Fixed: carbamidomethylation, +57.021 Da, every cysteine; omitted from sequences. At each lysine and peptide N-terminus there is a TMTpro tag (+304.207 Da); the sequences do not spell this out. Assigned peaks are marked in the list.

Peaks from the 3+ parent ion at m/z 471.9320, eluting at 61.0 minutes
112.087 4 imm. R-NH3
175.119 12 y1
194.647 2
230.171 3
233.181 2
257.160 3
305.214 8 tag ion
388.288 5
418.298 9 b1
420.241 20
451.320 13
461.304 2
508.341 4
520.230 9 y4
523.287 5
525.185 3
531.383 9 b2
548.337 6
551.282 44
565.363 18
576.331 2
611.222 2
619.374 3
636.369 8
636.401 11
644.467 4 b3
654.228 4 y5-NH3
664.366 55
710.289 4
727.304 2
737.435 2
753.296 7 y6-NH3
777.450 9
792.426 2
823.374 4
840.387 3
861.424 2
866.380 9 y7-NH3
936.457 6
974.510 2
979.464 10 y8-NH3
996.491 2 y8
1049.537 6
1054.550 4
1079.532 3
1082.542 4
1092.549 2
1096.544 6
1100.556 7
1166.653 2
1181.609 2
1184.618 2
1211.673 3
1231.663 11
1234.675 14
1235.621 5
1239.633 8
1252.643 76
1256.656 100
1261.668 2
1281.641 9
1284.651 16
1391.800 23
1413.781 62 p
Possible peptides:
#1 LIIVEGCQR + a sodium ion in place of a proton (+21.982 Da) (site open) (0.40)

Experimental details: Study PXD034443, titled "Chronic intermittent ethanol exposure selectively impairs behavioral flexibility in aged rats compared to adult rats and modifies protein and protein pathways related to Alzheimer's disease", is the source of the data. The origin of the sample is Rattus norvegicus. Recorded for this sample: material: hippocampus; time: aged (70 weeks old at start); tmt mix: ethanol gavage and water gavage rats; fraction: 9. Protease: trypsin. Measurements were performed with Q Exactive HF as the instrument.